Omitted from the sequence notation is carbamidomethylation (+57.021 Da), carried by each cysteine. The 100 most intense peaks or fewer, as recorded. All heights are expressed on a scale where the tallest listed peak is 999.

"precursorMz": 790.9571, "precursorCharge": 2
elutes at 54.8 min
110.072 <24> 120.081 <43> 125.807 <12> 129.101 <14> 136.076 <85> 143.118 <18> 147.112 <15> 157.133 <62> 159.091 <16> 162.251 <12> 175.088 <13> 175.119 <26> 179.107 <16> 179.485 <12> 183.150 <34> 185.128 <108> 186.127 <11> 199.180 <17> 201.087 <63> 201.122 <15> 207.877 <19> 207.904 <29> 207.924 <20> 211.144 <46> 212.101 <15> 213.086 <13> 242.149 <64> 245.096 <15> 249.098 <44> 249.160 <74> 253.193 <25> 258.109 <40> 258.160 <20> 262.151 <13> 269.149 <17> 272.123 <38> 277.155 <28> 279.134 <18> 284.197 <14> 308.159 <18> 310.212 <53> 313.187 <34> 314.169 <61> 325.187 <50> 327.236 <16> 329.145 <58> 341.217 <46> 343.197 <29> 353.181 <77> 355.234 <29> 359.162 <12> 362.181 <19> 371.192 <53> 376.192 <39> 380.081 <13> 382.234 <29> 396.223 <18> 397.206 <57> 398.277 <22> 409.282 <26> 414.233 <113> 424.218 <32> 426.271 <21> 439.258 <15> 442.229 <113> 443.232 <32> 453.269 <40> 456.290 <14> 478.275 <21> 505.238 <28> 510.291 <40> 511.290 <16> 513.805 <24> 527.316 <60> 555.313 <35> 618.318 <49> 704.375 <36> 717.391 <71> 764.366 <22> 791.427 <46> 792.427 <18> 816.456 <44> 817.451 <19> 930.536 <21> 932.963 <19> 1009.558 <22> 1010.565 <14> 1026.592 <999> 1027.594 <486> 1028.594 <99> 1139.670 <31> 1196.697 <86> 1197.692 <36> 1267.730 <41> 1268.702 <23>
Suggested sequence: LAEAGIPLVVIENSR
Assignment confidence: secure
Other candidates: none in contention
PTMs: none | Mass error: +4.0 ppm | Matched intensity: 68% | Bond coverage: 12 of 14 | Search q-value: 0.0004 | Precursor neutral mass: 1579.900 Da | Order not shown by the fragments: L1-A2, P7-L8
Fragment matches:
157.13,a2
175.12,y1
183.15,internal IP-CO
185.13,b2
201.09,internal AE
211.14,internal IP
242.15,internal AGI
258.11,internal EAG
262.15,y2
272.12,internal AEA
310.21,internal PLV
314.17,b3
329.15,internal AEAG
359.16,y3-NH3
371.19,internal EAGI
376.19,y3
409.28,internal PLVV
414.23,a5
424.22,b5-H2O
442.23,b5
443.23,b5 13C
505.24,y4
513.81,y9^2
527.32,a6
555.31,b6
618.32,y5
717.39,y6
816.46,y7
1009.56,y9-NH3
1010.57,y9-NH3 13C
1026.59,y9
1027.59,y9 13C
1028.59,y9 13C2
1139.67,y10
1196.70,y11
1197.69,y11 13C
1267.73,y12

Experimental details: Cleaved with trypsin. Instrument: Q Exactive (fragmentation by HCD).